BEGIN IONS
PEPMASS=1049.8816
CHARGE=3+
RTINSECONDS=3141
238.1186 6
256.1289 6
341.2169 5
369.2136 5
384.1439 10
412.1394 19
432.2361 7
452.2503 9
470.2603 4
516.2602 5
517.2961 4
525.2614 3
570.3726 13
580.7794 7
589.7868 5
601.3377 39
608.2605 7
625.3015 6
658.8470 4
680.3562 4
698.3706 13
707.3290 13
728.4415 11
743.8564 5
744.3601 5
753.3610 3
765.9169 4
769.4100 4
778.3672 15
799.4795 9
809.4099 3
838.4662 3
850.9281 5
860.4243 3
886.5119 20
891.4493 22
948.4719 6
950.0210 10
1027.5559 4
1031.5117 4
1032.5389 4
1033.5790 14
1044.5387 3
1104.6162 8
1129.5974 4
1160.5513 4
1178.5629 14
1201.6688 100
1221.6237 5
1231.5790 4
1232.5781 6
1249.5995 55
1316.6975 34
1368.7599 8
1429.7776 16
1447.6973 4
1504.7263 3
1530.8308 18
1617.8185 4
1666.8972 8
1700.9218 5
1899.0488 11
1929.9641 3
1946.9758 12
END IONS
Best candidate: C[Carbamidomethyl]GGHPVVAIGTEAPTGLTLDPAFSAGTPLGKR
Confidence in the match: firm
Chemical formula: C138H223N39O43S
Monoisotopic mass: 3146.6183 Da
Error: +1.5 ppm
Bonds covered: 21 of 31
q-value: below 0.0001
Assigned peaks: 570.3726 y5, 728.4415 y7, 799.4795 y8, 886.5119 y9, 1033.5790 y10, 517.2961 y10^2, 1104.6162 y11, 1201.6688 y12, 601.3377 y12^2, 1316.6975 y13, 658.8470 y13^2, 1429.7776 y14, 1530.8308 y15, 765.9169 y15^2, 1700.9218 y17, 1899.0488 y19, 950.0210 y19^2, 1368.7599 y28^2, 412.1394 b4, 608.2605 b6, 707.3290 b7, 778.3672 b8, 891.4493 b9, 948.4719 b10, 525.2614 b11^2, 1178.5629 b12, 589.7868 b12^2, 1249.5995 b13, 625.3015 b13^2, 1447.6973 b15, 1504.7263 b16, 1617.8185 b17, 809.4099 b17^2, 1946.9758 b20, 1031.5117 b11-18, 516.2602 b11-18^2, 1160.5513 b12-18, 580.7794 b12-18^2, 1231.5790 b13-18, 743.8564 b16-18^2, 850.9281 b18-18^2, 384.1439 a4, 238.1186 int(PTG-18), 256.1289 int(PTG), 341.2169 int(VAIG), 369.2136 int(PTGL), 470.2603 int(PTGLT), 744.3601 b16-18^2 iso1, 1232.5781 b13-18 iso1

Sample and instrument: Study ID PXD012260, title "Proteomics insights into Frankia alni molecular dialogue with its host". The sample analysed here came from Frankia alni ACN14a. Sample details: strain: ACN14a. The proteins had been digested by trypsin. MS used: Q Exactive.